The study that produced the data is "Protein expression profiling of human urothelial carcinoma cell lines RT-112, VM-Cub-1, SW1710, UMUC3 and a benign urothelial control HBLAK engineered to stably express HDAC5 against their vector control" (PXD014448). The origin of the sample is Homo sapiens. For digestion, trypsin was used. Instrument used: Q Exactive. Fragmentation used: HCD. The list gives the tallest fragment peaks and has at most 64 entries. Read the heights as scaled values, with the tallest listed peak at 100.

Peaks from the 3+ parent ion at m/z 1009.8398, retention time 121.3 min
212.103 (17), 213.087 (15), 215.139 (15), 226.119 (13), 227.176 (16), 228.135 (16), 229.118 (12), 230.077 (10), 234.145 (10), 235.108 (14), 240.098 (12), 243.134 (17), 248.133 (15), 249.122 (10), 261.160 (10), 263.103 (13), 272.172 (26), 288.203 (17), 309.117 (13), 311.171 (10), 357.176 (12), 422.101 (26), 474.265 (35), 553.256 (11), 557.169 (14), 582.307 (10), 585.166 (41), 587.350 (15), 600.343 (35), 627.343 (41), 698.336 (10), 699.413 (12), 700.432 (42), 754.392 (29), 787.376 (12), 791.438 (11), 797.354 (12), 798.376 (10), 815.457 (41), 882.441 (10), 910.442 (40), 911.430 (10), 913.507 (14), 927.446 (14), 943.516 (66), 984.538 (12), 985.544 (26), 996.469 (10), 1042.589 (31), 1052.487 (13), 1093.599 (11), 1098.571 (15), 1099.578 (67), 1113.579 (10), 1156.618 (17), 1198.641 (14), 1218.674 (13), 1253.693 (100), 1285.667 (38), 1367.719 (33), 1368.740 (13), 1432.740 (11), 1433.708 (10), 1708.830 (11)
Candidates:
1. SFPDTGSLNLELEEQNPNVQDILGELR, probable
Precursor mass error: +4.7 ppm
Bonds covered: 11 of 26
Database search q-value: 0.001
Source protein: Negative elongation factor A (NELFA, Q9H3P2)
Location: 99-125
Protein's organism: Homo sapiens
Neutral mass: 3026.498 Da
Order not fixed by the main ion series: S1-F2, P3-Q15, G24-E25, L26-R27
Fragment matches: 235.108 = b_2 | 288.203 = y_2 | 311.171 = internal PNV | 357.176 = internal NLE | 474.265 = y_4 | 587.350 = y_5 | 627.343 = y_11(2+) | 700.432 = y_6 | 815.457 = y_7 | 943.516 = y_8 | 1042.589 = y_9 | 1156.618 = y_10 | 1253.693 = y_11 | 1367.719 = y_12